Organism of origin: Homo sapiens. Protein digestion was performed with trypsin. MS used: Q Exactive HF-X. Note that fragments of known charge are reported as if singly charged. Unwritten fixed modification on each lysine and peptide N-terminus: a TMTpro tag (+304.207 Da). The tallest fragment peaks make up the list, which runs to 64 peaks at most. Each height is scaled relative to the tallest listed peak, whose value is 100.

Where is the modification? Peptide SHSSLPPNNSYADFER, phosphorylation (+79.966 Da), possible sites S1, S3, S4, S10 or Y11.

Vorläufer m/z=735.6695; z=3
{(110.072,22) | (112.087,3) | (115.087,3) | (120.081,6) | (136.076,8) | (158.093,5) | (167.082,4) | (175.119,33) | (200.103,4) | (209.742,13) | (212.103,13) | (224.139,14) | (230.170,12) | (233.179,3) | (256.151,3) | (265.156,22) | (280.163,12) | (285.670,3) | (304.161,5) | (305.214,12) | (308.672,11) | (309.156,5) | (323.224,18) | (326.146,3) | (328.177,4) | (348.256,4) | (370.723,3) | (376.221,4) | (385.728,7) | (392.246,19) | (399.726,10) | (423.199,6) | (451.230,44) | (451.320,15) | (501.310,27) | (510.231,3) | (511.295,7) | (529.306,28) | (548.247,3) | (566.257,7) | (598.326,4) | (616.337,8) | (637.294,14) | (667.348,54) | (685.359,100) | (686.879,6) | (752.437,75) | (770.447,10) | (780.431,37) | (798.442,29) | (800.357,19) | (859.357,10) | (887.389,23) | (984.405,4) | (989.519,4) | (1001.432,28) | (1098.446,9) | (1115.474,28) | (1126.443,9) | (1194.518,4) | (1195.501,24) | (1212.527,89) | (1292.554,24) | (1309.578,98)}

S4, not S3, is consistent with b3++ at 308.672 and b3 at 616.337. The assignment to S4 agrees with b2++ at 265.156, b1 at 392.246 and b2 at 529.306, while the assignment to S1 does not. The assignment to S4 agrees with y8 at 1001.432, y10 at 1212.527 and y11 at 1309.578, while the assignment to S10 does not. S4 bears the modification, and the peptide is SHSS[+79.9663]LPPNNSYADFER.

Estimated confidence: high
Peak annotations: 110.07 immonium H; 112.09 immonium R-NH3; 120.08 immonium F; 136.08 immonium Y; 158.09 y1-NH3; 175.12 y1; 212.10 internal-PN; 256.15 b2-H2O++; 265.16 b2++; 304.16 y2; 305.21 cleaved tag; 308.67 b3++; 309.16 internal-PPN; 326.15 internal-PNN; 392.25 b1; 399.73 b5-H3PO4++; 423.20 internal-PPNN; 451.23 y3; 501.31 a2; 510.23 internal-PPNNS; 511.30 b2-H2O; 529.31 b2; 548.25 y4-H2O; 566.26 y4; 598.33 b3-H2O; 616.34 b3; 637.29 y5; 685.36 b4-H3PO4; 798.44 b5-H3PO4; 800.36 y6; 887.39 y7; 984.41 y8-NH3; 1001.43 y8; 1098.45 y9-NH3; 1115.47 y9; 1194.52 y10-H2O; 1195.50 y10-NH3; 1212.53 y10; 1292.55 y11-NH3; 1309.58 y11